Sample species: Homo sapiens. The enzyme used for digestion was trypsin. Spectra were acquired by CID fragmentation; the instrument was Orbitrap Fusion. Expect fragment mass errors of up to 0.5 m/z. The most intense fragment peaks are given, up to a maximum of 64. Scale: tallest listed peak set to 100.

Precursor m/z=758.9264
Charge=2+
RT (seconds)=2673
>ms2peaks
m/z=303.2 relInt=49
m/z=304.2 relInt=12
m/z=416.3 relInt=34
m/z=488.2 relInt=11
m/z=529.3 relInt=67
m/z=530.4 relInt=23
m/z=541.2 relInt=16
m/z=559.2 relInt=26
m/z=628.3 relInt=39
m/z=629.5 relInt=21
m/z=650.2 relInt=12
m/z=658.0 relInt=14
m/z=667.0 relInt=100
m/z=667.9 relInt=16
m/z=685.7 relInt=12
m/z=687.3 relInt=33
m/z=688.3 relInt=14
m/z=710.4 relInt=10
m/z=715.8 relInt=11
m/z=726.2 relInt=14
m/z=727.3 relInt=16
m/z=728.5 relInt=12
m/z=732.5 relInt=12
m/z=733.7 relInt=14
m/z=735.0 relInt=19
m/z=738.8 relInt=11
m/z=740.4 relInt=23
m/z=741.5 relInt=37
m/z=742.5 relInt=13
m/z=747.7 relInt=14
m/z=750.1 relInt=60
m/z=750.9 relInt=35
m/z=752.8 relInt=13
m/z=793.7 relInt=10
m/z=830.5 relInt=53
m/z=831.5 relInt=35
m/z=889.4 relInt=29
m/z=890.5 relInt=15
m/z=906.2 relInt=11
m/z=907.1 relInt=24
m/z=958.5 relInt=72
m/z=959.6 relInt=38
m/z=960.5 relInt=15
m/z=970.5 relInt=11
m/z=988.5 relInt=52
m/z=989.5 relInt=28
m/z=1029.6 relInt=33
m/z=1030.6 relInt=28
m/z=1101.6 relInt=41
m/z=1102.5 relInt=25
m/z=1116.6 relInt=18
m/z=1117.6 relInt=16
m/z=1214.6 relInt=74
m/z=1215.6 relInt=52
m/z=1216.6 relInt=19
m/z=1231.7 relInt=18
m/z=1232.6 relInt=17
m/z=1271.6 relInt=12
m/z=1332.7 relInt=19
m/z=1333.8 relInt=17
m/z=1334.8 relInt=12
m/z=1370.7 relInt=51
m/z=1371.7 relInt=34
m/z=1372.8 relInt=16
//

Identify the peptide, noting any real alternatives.
AITDSAQAMVLLGVK
Confidence: confident
Runners-up: n/a

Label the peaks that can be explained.
303.2 y3, 416.3 y4, 529.3 y5, 628.3 y6, 830.5 y8, 958.5 y9, 1029.6 y10, 1116.6 y11, 1231.7 y12, 1332.7 y13, 667.0 y13(2+), 488.2 b5, 559.2 b6, 687.3 b7, 889.4 b9, 988.5 b10, 1101.6 b11, 1214.6 b12, 1271.6 b13, 1370.7 b14, 541.2 b6-H2O, 740.4 b8-H2O, 970.5 b10-H2O, 750.1 prec-H2O(2+), 530.4 y5 isotope, 629.5 y6 isotope, 688.3 b7 isotope, 831.5 y8 isotope, 890.5 b9 isotope, 959.6 y9 isotope, 989.5 b10 isotope, 1102.5 b11 isotope, 1117.6 y11 isotope, 1215.6 b12 isotope, 1232.6 y12 isotope, 1333.8 y13 isotope, 1371.7 b14 isotope